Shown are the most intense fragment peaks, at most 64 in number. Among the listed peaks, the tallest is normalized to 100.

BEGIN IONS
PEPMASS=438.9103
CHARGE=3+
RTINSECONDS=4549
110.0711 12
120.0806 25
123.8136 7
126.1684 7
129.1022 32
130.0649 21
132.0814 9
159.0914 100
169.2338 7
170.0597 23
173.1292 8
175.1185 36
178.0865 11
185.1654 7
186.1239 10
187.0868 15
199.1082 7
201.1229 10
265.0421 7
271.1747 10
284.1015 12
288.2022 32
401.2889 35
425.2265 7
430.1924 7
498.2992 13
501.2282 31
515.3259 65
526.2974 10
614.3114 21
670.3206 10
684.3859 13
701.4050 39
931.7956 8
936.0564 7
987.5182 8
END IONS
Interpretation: GKEDAIWNLLR
How sure: confident, 99%
Error: -0.1 ppm | Share of listed intensity explained: 61% | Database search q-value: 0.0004 | Protein match: Lactotransferrin (LTF, P02788) | Protein's organism: Homo sapiens | Neutral mass: 1313.709 Da | Order not shown by the fragments: G1-K2, E3-D4
What each peak is: 159.09 [immonium W] | 175.12 [y1+] | 186.12 [b2+] | 271.17 [y2-NH3+] | 288.20 [y2+] | 401.29 [y3+] | 430.19 [b4+] | 498.30 [y4-NH3+] | 501.23 [b5+] | 515.33 [y4+] | 614.31 [b6+] | 684.39 [y5-NH3+] | 701.41 [y5+]

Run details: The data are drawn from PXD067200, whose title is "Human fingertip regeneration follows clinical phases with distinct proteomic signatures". Biological source: Homo sapiens. Sample details: material: wound fluid; clinical group: fingertip amputation wound; treatment: silicone finger cap. Protein digestion was performed with trypsin. Mass spectrometer: Q Exactive HF.